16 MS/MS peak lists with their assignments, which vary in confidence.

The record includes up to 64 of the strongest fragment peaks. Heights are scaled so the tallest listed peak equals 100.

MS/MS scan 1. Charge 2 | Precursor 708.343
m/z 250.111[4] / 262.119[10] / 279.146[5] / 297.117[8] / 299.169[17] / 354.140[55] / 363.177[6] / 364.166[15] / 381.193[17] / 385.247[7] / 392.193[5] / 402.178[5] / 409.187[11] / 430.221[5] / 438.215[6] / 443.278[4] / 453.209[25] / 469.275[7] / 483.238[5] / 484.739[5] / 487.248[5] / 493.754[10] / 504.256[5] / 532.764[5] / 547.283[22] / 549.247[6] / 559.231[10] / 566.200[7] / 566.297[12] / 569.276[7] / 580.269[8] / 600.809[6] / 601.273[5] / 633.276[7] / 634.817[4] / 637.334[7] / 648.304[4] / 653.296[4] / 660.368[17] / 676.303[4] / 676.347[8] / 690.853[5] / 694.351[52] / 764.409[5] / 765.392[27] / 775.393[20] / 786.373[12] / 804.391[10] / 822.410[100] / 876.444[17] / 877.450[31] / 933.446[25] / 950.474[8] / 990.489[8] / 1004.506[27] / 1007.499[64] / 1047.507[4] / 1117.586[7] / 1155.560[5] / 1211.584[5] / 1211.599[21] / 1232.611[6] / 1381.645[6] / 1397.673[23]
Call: GFGFGQGAGALVHS(-18.01)E
Est. probability: 0.75
Other candidates: GFGFGQGAGALVHSE(-18.01) [0.15]
Organism: Homo sapiens; Observed mass: 1414.671 Da
Fragment assignments (top candidate): y3 +HS(-18.01)E 354.140 | y4 +V 453.209 | y5 +L 566.297 | y6 +A 637.334 | y7 +G 694.351 | y8 +A 765.392 | y9 +G 822.410 | y10 +Q 950.474 | y11 +G 1007.499 | y11++ 504.256 | y13 +GF 1211.584 | b3 +GFG 262.119 | b4 +F 409.187 | b14++ 634.817 | y7-H2O 676.347 | y9-H2O 804.391 | y10-NH3 933.446 | y12-NH3++ 569.276 | b7-H2O 633.276 | a4 381.193

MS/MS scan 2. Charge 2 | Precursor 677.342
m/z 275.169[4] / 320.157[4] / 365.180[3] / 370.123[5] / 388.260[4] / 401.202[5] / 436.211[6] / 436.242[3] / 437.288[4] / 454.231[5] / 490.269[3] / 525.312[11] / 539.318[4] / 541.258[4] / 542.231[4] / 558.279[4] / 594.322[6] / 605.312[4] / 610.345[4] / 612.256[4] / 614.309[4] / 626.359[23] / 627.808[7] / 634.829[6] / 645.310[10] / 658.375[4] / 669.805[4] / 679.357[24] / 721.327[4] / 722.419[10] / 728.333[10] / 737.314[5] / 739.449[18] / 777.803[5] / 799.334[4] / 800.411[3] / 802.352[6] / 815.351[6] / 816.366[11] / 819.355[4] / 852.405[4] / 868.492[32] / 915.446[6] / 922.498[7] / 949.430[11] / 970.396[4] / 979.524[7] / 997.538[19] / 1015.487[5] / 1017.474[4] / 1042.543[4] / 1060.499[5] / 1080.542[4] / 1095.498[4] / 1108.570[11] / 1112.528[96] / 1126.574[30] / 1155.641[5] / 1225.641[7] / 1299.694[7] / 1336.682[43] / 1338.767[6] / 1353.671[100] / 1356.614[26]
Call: (+26.02)-SKPTVSSSMEFK
Est. probability: 0.75
Other candidates: nothing close
Observed mass: 1352.669 Da
Fragment assignments: y6 728.333 | y7 +S 815.351 | y9 +TV 1015.487 | y10 +P 1112.528 | b5 539.318 | b6 +S 626.359 | b8 +SS 800.411 | b10 +ME 1060.499 | y10-NH3 1095.498 | parent 1353.671

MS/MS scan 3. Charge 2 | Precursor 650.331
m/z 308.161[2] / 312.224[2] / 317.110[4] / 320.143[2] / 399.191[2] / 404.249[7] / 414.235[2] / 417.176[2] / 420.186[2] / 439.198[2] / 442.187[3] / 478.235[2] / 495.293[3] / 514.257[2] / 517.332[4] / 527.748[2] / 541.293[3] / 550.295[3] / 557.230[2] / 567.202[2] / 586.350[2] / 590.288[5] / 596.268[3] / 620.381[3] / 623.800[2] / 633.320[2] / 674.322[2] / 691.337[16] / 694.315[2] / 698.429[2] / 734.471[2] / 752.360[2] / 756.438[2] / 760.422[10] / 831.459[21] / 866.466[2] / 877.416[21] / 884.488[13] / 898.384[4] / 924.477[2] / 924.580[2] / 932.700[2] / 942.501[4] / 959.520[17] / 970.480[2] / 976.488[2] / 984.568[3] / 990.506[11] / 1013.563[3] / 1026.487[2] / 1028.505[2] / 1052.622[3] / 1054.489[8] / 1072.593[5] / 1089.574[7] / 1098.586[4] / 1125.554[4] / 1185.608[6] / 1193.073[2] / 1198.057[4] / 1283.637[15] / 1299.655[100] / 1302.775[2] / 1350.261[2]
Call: NSDVEIFAVGVK with a sodium ion in place of a proton (+21.982 Da); the site is not settled
Est. probability: 0.40
Other candidates: nothing close
Observed mass: 1298.647 Da
Fragment assignments: y6 620.381 | y8 +E(+21.98)I 884.488 | y10 +DV 1098.586 | y11 +S 1185.608 | b3 +NSD 317.110 | b5 +VE(+21.98) 567.202 | b8 +IFA 898.384 | b10 +VG 1054.489 | y8-H2O 866.466 | a10 1026.487 | parent 1299.655

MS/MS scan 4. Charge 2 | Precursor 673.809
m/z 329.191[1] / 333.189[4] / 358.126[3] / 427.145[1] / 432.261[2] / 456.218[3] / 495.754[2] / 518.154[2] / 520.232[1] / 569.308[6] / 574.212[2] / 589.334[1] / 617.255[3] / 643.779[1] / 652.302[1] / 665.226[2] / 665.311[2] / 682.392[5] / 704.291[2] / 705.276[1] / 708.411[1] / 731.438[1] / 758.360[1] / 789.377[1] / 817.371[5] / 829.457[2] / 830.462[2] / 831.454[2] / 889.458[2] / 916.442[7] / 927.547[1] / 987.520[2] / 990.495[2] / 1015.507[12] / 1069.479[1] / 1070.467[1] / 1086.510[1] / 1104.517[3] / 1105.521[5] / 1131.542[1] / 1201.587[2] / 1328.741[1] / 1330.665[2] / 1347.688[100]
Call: (+26.02)-SEDC(+57.02)FILDHGK
Est. probability: 0.85
Other candidates: nothing close
Observed mass: 1345.603 Da
Fragment assignments: y4 456.218 | y5 +L 569.308 | y6 +I 682.392 | y7 +F 829.457 | y9 +DC(+57.02) 1104.517 | b3 +(+26.02)-SED 358.126 | b4 +C(+57.02) 518.154 | b5 +F 665.226 | y6-NH3++ 333.189 | y9-H2O 1086.510 | y7 isotope 830.462

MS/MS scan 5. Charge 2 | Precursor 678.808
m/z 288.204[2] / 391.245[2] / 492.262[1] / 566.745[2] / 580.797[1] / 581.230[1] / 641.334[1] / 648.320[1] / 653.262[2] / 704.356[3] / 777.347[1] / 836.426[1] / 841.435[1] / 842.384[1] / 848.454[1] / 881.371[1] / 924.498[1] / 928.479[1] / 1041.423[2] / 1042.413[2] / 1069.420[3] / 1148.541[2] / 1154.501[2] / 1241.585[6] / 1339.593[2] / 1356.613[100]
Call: DLMVGDEASELR plus a sodium ion in place of a proton (+21.982 Da), site not determined
Est. probability: 0.40
Other candidates: nothing close
Observed mass: 1355.601 Da
Fragment assignments: y2 +LR 288.204 | y6 704.356 | y11 1241.585 | b6 653.262 | b10 1069.420 | y8-NH3 881.371 | a10 1041.423 | parent 1356.613

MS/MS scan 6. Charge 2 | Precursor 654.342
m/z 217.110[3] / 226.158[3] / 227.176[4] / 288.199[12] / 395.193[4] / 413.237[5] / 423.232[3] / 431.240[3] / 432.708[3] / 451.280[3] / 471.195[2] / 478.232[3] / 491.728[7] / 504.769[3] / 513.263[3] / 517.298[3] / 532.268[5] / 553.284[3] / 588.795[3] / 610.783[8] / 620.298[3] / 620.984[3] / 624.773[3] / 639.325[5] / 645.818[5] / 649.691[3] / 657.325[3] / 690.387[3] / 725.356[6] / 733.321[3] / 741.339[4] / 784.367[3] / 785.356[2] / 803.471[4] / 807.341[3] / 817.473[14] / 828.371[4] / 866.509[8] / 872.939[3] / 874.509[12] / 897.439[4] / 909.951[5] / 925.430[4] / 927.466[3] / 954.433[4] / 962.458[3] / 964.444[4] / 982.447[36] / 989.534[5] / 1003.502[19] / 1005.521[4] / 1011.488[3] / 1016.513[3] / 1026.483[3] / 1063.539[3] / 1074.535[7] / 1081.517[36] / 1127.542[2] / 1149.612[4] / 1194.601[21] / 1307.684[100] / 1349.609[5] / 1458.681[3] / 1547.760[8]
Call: ILVGPSEIGDASK plus a sodium ion in place of a proton (+21.982 Da), site not determined
Est. probability: 0.90
Other candidates: nothing close
Organism: Homo sapiens; Observed mass: 1306.669 Da
Fragment assignments: y7 741.339 | y8 +S 828.371 | y9 +P 925.430 | y10 +G 982.447 | y10++ 491.728 | y11 +V 1081.517 | y12 +L 1194.601 | b2 +IL 227.176 | b9 866.509 | b10 +D(+21.98) 1003.502 | b11 +A 1074.535 | y10-H2O 964.444 | y12-H2O++ 588.795 | parent 1307.684

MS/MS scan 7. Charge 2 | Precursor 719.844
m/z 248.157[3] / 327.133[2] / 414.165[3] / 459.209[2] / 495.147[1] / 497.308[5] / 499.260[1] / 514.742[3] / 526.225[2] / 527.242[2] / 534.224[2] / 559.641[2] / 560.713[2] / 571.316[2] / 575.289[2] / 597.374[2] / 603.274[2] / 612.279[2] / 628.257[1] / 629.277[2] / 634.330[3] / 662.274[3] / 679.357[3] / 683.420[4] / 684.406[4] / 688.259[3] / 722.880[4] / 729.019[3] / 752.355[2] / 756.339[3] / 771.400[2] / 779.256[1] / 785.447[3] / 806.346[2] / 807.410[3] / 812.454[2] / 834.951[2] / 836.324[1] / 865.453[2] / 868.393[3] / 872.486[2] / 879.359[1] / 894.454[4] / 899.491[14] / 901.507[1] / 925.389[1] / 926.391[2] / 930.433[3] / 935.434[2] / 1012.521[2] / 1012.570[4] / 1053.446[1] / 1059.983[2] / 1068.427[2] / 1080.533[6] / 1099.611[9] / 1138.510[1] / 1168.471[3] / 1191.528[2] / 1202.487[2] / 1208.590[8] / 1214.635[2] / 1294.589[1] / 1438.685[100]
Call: no confident match
Observed mass: 1437.673 Da

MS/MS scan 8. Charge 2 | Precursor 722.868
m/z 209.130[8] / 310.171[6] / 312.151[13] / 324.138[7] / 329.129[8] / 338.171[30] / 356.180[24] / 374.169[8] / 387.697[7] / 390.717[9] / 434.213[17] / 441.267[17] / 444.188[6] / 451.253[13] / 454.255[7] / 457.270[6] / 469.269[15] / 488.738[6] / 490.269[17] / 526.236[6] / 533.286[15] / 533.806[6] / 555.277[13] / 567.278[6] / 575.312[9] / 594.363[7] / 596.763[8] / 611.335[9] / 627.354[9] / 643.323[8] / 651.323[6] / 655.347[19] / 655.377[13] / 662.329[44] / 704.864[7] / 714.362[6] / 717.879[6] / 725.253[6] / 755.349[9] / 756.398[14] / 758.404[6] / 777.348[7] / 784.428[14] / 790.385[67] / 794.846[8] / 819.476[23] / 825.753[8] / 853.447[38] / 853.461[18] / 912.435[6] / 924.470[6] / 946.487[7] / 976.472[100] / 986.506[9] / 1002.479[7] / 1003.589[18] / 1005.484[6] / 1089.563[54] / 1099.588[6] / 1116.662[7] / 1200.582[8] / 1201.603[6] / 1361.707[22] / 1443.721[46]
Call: (+26.02)-VTEIWQEVMQR
Est. probability: 0.85
Other candidates: nothing close
Organism: Homo sapiens; Observed mass: 1443.721 Da
Fragment assignments: y3 +MQR 434.213 | y4 +V 533.286 | y5 +E 662.329 | y6 +Q 790.385 | y7 +W 976.472 | y7++ 488.738 | y8 +I 1089.563 | b3 +(+26.02)-VTE 356.180 | b4 +I 469.269 | b5 +W 655.347 | b7 +QE 912.435 | y9-H2O 1200.582 | y10-H2O++ 651.323 | b2-H2O 209.130 | b3-H2O 338.171 | b4-H2O 451.253 | a4 441.267 | a5 627.354 | parent-NH3++ 714.362 | int(WQE) 444.188

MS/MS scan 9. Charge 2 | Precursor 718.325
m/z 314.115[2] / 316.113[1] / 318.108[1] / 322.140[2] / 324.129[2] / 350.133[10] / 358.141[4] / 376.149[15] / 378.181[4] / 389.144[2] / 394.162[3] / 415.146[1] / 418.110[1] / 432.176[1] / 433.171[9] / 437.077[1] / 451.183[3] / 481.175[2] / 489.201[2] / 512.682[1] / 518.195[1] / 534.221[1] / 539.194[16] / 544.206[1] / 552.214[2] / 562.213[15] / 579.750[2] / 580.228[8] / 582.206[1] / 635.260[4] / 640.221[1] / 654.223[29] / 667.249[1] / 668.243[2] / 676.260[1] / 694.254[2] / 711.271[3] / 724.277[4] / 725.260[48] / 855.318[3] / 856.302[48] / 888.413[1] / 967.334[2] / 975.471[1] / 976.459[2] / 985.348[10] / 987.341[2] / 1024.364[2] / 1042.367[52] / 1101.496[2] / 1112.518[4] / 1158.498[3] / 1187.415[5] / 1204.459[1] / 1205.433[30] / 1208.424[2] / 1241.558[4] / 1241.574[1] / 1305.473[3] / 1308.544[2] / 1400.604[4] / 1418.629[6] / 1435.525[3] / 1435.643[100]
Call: GHEHSIQFAEMK, carrying a sodium ion in place of a proton (+21.982 Da) at an undetermined site
Est. probability: 0.35
Other candidates: nothing close
Observed mass: 1434.635 Da
Fragment assignments: y7 888.413 | y8 +S 975.471 | y9 +H 1112.518 | y10 +E 1241.558 | b3 +GHE 324.129 | b10 1158.498 | b10++ 579.750 | parent 1435.643

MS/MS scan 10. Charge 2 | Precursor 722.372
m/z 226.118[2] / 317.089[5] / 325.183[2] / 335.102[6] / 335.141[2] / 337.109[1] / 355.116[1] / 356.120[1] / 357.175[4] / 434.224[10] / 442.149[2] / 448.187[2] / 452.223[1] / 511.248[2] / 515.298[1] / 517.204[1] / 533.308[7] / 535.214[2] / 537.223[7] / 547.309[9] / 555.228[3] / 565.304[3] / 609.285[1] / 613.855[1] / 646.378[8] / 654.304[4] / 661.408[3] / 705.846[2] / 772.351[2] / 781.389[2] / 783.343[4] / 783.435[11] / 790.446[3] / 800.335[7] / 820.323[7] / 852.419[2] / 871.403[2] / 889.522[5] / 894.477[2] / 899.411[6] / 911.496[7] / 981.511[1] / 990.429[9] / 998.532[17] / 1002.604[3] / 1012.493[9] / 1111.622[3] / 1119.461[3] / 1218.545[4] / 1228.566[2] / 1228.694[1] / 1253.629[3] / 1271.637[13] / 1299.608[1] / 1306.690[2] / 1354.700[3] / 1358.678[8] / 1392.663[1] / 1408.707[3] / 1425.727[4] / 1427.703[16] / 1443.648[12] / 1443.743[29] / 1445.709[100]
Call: CNHSLVEKPFAAK
Est. probability: 0.90
Other candidates: nothing close
Organism: Homo sapiens; Observed mass: 1442.729 Da
Fragment assignments: y5 533.308 | y6 +K 661.408 | y7 +E 790.446 | y8 +V 889.522 | y9 +L 1002.604 | y11++ +HS 613.855 | b3 +CNH 355.116 | b4 +S 442.149 | b5 +L 555.228 | b6 +V 654.304 | b7 +E 783.343 | b3-H2O 337.109 | b5-H2O 537.223 | parent 1443.743

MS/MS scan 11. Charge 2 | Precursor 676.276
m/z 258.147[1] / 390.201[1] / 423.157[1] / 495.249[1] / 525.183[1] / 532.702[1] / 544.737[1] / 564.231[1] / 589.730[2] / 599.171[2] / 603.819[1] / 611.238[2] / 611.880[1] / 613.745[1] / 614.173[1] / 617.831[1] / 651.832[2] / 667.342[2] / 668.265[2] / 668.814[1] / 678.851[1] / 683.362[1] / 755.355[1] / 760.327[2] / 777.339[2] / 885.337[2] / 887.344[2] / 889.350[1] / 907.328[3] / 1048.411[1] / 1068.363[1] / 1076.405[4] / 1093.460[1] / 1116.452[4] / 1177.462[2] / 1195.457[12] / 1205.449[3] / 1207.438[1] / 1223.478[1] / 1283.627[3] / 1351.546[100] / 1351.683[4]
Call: GVC(+57.02)EETSGAYEK + a sodium ion in place of a proton (+21.982 Da) (site open)
Est. probability: 0.40
Other candidates: nothing close
Observed mass: 1350.537 Da
Fragment assignments: y7 755.355 | y10 +C(+57.02)E(+21.98)E 1195.457 | b10 1076.405 | b11 +E 1205.449 | y2-H2O 258.147 | y10-H2O 1177.462 | parent 1351.546

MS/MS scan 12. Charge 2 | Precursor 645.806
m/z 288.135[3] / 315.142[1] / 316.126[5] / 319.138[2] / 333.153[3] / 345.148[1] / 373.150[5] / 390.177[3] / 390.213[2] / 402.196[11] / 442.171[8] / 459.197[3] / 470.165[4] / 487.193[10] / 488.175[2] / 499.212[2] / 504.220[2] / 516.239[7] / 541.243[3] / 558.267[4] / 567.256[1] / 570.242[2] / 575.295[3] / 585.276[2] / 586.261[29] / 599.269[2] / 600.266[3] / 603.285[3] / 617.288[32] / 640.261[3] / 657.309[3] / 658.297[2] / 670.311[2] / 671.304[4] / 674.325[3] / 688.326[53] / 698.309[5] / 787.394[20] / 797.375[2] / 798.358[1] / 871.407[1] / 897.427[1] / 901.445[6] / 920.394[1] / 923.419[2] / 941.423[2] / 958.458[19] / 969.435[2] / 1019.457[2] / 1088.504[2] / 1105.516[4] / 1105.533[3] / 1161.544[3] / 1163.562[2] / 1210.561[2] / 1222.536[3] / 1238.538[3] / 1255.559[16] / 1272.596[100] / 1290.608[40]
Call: QGFGNVATNT(-18.01)DGK
Est. probability: 0.45
Other candidates: QGFGNVATNTD(-18.01)GK [0.45]
Organism: Homo sapiens; Observed mass: 1289.597 Da
Fragment assignments (top candidate): y4 402.196 | y5 +N 516.239 | y6 +T 617.288 | y7 +A 688.326 | y8 +V 787.394 | y9 +N 901.445 | y10 +G 958.458 | y11 +F 1105.533 | b3 +QGF 333.153 | b4 +G 390.177 | b5 +N 504.220 | b6 +V 603.285 | b7 +A 674.325 | y5-NH3 499.212 | y6-NH3 600.266 | y7-H2O 670.311 | y7-NH3 671.304 | y10-NH3 941.423 | y11-NH3 1088.504 | b3-H2O 315.142 | b3-NH3 316.126 | b4-NH3 373.150 | b5-NH3 487.193 | b6-H2O 585.276 | b6-NH3 586.261 | b9-H2O 871.407 | a6 575.295 | parent 1290.608 | int(FGN) 319.138

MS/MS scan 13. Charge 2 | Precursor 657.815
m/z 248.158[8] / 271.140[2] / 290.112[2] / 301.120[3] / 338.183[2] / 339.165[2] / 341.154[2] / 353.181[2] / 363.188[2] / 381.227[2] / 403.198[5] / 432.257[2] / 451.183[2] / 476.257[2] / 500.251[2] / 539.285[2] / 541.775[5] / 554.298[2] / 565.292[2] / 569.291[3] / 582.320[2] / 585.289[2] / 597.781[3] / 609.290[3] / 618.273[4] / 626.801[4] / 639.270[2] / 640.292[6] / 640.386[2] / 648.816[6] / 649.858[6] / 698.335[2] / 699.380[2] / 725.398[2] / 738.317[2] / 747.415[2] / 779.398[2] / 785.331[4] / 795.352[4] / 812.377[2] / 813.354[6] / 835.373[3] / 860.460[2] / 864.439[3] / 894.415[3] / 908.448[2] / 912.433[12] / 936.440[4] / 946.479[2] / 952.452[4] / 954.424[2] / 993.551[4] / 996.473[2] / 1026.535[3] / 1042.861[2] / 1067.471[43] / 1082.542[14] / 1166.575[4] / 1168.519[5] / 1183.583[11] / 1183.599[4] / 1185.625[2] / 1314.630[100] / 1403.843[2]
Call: unidentified
Observed mass: 1313.615 Da

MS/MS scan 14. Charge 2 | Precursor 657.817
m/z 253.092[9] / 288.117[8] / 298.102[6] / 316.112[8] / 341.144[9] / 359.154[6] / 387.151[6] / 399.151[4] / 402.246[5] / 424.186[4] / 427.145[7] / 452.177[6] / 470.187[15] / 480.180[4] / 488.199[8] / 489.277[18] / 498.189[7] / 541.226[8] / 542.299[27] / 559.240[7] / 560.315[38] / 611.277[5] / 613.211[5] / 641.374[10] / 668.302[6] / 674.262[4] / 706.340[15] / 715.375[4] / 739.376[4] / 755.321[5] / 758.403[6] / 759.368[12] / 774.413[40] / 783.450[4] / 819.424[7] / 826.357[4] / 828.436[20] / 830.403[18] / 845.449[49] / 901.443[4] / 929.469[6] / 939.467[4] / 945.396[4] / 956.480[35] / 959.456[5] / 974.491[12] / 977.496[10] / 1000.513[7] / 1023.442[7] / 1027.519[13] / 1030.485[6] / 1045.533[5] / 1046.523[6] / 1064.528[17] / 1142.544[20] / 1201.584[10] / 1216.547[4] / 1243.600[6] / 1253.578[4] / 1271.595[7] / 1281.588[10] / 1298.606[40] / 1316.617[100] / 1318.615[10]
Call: ATDAE(-18.01)ADVASLNR
Est. probability: 0.80
Other candidates: ATD(-18.01)AEADVASLNR [0.05]
Observed mass: 1313.619 Da
Fragment assignments (top candidate): y3 +LNR 402.246 | y4 +S 489.277 | y5 +A 560.315 | y7 +DV 774.413 | y8 +A 845.449 | y9 +E(-18.01) 956.480 | y10 +A 1027.519 | y11 +D 1142.544 | y12 +T 1243.600 | b3 +ATD 288.117 | b4 +A 359.154 | b5 +E(-18.01) 470.187 | b6 +A 541.226 | b8 +DV 755.321 | b9 +A 826.357 | y5-H2O 542.299 | y6-H2O 641.374 | b4-H2O 341.144 | b5-H2O 452.177 | int(DAE(-18.01)) 298.102 | int(TDAE(-18.01)) 399.151

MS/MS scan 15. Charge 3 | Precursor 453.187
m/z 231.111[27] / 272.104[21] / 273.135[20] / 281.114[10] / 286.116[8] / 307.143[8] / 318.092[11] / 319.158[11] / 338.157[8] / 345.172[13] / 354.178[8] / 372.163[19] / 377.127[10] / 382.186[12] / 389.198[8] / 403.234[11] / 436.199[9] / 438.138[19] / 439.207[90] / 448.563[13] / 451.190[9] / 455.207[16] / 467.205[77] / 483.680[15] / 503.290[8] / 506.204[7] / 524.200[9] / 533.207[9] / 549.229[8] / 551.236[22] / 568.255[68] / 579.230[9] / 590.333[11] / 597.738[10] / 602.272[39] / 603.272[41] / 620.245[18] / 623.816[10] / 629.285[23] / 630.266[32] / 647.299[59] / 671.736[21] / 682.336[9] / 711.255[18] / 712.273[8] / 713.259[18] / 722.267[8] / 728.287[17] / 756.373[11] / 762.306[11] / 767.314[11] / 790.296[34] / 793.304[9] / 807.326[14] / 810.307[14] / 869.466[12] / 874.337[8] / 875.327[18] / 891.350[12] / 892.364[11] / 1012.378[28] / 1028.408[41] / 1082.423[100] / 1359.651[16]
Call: (-18.01)-EFAHYC(+57.02)NFC(+57.02)K
Est. probability: 0.70
Other candidates: nothing close
Observed mass: 1356.539 Da
Fragment assignments: y2 +C(+57.02)K 307.143 | y4 +NF 568.255 | y5 +C(+57.02) 728.287 | y6 +Y 891.350 | y7 +H 1028.408 | b4 467.205 | b5 +Y 630.266 | b6 +C(+57.02) 790.296 | y3-H2O 436.199 | y4-NH3 551.236 | y5-NH3 711.255 | y8-NH3 1082.423 | a2 231.111 | a4 439.207 | a5 602.272 | a6 762.306

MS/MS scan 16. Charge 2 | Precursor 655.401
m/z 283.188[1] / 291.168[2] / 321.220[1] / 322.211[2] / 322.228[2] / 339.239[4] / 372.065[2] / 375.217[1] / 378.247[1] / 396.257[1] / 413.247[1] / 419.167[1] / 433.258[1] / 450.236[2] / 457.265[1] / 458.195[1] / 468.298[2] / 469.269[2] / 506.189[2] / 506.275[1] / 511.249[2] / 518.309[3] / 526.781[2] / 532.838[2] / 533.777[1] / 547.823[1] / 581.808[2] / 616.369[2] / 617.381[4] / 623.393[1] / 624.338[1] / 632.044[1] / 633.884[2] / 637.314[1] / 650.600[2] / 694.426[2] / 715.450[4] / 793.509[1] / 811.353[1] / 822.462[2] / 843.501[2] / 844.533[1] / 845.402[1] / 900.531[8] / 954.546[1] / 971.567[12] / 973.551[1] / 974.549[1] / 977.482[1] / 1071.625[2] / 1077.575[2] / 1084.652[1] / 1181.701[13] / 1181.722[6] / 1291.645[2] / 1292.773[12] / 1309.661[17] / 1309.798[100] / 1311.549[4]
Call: KPIAGQVVTALGR
Est. probability: 0.99
Other candidates: nothing close
Organism: Homo sapiens; Observed mass: 1308.787 Da
Fragment assignments: y7 715.450 | y8 +Q 843.501 | y9 +G 900.531 | y10 +A 971.567 | y11 +I 1084.652 | y12 +P 1181.701 | b3 +KPI 339.239 | b7 694.426 | b8 +V 793.509 | y8-H2O++ 413.247 | y10-NH3 954.546 | b3-NH3 322.211 | parent 1309.798

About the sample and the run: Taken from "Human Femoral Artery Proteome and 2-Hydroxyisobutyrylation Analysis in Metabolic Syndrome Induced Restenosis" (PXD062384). Derived from Homo sapiens. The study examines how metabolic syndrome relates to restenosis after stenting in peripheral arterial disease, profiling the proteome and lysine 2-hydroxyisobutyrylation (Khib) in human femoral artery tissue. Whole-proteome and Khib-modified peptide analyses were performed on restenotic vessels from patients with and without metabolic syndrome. Digestion of the proteins employed trypsin. Instrument | timsTOF Pro. Processing: isotope clusters collapsed and converted to charge 1; other peaks left as measured.